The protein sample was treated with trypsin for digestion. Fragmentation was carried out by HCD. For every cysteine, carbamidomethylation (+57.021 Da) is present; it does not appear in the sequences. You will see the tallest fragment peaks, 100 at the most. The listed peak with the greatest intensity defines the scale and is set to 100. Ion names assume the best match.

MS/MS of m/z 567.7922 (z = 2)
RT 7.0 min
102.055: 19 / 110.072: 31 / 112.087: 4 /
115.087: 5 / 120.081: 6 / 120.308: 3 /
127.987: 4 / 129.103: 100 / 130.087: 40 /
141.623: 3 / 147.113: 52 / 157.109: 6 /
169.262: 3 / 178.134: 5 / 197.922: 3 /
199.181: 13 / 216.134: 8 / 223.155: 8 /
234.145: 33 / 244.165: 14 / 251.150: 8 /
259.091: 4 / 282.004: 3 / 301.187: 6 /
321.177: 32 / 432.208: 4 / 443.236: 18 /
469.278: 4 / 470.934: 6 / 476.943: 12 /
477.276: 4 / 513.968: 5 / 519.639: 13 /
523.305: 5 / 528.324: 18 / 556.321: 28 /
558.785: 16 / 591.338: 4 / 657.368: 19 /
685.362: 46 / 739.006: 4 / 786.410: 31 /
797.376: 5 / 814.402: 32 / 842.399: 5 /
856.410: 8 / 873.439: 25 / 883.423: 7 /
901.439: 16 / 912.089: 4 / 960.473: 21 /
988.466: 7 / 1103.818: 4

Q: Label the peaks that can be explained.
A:
mz,ion
147.11,y1
234.15,y2
321.18,y3
443.24,b4
556.32,b5
685.36,b6
814.40,b7
901.44,b8
988.47,b9
129.10,y1-H2O
130.09,y1-NH3
216.13,y2-H2O
432.21,y4-H2O
797.38,b7-NH3
883.42,b8-H2O
528.32,a5
657.37,a6
786.41,a7
873.44,a8
960.47,a9
558.79,precursor-H2O++
259.09,internal EE
102.06,imm(E)
112.09,imm(R-NH3)

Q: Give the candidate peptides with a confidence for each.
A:
- RGTQLEESSK (0.99)

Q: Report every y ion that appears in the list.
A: y1, y2 and y3.

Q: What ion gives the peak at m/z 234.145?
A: The annotation at m/z 234.145 is y2, which stands for the last 2 residues (SK), charge 1+.

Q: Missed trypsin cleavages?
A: 1 left uncut: after R1.